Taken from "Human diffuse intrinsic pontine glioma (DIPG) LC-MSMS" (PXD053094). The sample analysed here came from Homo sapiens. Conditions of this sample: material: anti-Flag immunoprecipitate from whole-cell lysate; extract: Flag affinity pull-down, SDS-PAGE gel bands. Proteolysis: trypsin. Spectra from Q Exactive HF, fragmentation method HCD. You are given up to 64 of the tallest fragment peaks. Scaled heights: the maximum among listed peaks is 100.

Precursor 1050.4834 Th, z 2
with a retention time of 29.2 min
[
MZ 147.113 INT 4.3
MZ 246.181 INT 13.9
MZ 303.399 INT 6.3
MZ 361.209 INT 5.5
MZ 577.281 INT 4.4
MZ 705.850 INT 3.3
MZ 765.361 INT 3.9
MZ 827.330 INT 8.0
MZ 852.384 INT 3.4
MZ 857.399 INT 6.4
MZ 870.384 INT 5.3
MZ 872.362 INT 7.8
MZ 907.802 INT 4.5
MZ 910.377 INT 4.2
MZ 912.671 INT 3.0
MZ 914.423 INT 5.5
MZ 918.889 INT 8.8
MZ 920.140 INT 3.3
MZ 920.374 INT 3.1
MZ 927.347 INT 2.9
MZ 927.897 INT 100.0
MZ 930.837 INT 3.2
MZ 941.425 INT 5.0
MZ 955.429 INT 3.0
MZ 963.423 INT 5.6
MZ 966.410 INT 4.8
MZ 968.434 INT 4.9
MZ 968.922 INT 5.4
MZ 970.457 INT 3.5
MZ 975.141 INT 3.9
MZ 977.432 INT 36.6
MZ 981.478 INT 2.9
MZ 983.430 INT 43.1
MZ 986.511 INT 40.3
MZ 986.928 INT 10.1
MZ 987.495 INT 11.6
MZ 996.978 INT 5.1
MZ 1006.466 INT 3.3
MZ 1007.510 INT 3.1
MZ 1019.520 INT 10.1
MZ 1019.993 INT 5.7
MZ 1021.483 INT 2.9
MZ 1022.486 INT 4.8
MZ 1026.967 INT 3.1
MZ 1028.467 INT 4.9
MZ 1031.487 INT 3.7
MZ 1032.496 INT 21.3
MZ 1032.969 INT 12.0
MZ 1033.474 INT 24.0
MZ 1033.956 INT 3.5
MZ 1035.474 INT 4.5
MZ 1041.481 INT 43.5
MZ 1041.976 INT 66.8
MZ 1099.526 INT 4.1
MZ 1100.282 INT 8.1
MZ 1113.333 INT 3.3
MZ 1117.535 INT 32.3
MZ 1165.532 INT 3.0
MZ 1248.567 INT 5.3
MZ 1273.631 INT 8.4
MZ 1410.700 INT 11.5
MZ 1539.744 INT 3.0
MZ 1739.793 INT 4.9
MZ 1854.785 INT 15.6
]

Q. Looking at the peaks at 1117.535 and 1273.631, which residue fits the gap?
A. The residue matching the gap of 156.096 is arginine (R), residue mass 156.101.

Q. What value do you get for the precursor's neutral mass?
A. Take the m/z, subtract 1.00728, multiply what remains by 2, and you get 2098.952 Da.

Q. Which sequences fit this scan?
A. GSQNSSEHRPPASSTSEDVK
Match confidence: very high, 99%

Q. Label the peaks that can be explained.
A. b18++ 927.897, precursor-NH3++ 1041.976, precursor-H2O++ 1041.481, b9 983.430, b19++ 977.432, y11 1117.535, b18 1854.785, y2 246.181, y13 1410.700, b18-H2O++ 918.889, y12 1273.631, b8 827.330, y16++ 857.399, y17++ 914.423, y3 361.209, b19-NH3++ 968.922, b17++ 870.384, b12 1248.567, b19-H2O++ 968.434, b9-NH3 966.410, y5 577.281, y1 147.113, y11-H2O 1099.526, y7 765.361, y8 852.384, y13++ 705.850, y14 1539.744, a9 955.429

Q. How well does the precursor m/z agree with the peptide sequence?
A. The calculated m/z equals 1050.4831; accordingly, the error equals +0.3 ppm.

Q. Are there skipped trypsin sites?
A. None were missed.